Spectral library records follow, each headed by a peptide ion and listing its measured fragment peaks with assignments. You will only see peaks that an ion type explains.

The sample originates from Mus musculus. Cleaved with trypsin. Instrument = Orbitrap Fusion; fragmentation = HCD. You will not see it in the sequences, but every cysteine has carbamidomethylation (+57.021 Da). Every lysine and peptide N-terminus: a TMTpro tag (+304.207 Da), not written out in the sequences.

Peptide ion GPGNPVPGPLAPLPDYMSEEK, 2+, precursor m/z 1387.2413
305.215 | 19.6 (cleaved tag) / 362.238 | 25.7 (b1) / 436.256 | 14.0 (int PGPLA) /
451.321 | 19.4 (y1) / 516.313 | 10.8 (b3) / 602.360 | 13.4 (a4) /
630.355 | 100.0 (b4) / 727.409 | 31.3 (b5) / 796.442 | 22.3 (y4) /
798.481 | 41.3 (a6) / 826.477 | 94.6 (b6) / 1090.549 | 19.0 (y6) /
1302.616 | 25.7 (y8) / 1512.759 | 17.7 (y10)
Estimated probability: 99%

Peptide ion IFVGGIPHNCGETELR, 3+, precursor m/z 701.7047
110.071 | 19.8 (imm(H)) / 120.081 | 10.4 (imm(F)) / 158.093 | 5.2 (y1-NH3) /
175.119 | 17.5 (y1) / 207.124 | 15.9 (int PH-CO) / 235.119 | 38.6 (int PH) /
252.110 | 6.5 (int HN) / 271.177 | 4.8 (y2-NH3) / 288.203 | 32.4 (y2) /
305.215 | 11.6 (cleaved tag) / 349.162 | 10.3 (int PHN) / 390.305 | 16.2 (a1) /
418.300 | 42.8 (b1) / 518.295 | 14.6 (y4) / 549.242 | 4.5 (y9-H2O++) /
558.250 | 29.9 (y9++) / 563.346 | 3.6 (b8++) / 565.368 | 41.1 (b2) /
606.776 | 25.0 (y10++) / 636.443 | 3.2 (a3) / 664.438 | 18.4 (b3) /
695.262 | 4.3 (int PHNCGE) / 704.358 | 12.2 (y6) / 721.459 | 8.5 (b4) /
750.484 | 4.4 (a5) / 778.480 | 100.0 (b5) / 863.570 | 21.6 (a6) /
864.391 | 30.1 (y7) / 891.565 | 48.3 (b6) / 961.407 | 13.0 (y8-NH3) /
978.433 | 79.0 (y8) / 1115.492 | 23.7 (y9) / 1195.518 | 6.1 (y10-NH3) /
1212.545 | 63.7 (y10) / 1439.669 | 12.2 (y13)
Estimated probability: 99%

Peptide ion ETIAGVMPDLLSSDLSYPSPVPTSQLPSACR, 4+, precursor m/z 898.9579
101.071 | 4.8 (imm(Q)) / 104.053 | 8.1 (imm(M)) / 136.076 | 23.6 (imm(Y)) /
157.097 | 6.3 (int GV) / 167.082 | 9.4 (int PS-H2O) / 169.134 | 20.8 (int PV-CO) /
175.120 | 6.2 (y1) / 185.093 | 13.8 (int PS) / 197.129 | 7.9 (int PV) /
201.124 | 9.5 (int LS) / 213.087 | 29.8 (int PD) / 290.098 | 7.0 (int SSD) /
326.172 | 29.3 (int PDL) / 381.215 | 15.6 (int PSPV) / 439.259 | 8.9 (int PDLL) /
535.308 | 16.3 (b2) / 558.779 | 28.6 (y10++) / 590.273 | 44.7 (y5) /
648.392 | 19.7 (b3) / 703.359 | 8.5 (y6) / 719.428 | 17.1 (b4) /
748.885 | 11.1 (y14++) / 776.450 | 66.7 (b5) / 831.416 | 10.3 (y7) /
847.523 | 17.4 (a6) / 875.519 | 84.4 (b6) / 918.447 | 15.5 (y8) /
1006.559 | 77.1 (b7) / 1019.496 | 10.1 (y9) / 1116.550 | 100.0 (y10) /
1218.651 | 14.0 (b9) / 1312.674 | 13.2 (y12) / 1496.755 | 27.2 (y14)
Estimated probability: 99%

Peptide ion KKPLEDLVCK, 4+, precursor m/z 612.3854
305.215 | 23.3 (cleaved tag) / 306.180 | 8.8 (y2++) / 390.612 | 6.6 (b2+++) /
451.322 | 69.8 (y1) / 503.673 | 9.9 (b5+++) / 542.015 | 100.0 (b6+++) /
579.710 | 31.4 (b7+++) / 585.413 | 6.4 (b2++) / 690.483 | 5.1 (b4++) /
710.421 | 17.7 (y3) / 812.520 | 26.8 (b6++) / 823.506 | 16.5 (y4) /
869.060 | 9.4 (b7++) / 918.594 | 9.1 (b8++) / 938.531 | 7.8 (y5) /
1277.709 | 9.5 (y8)
Estimated probability: 99%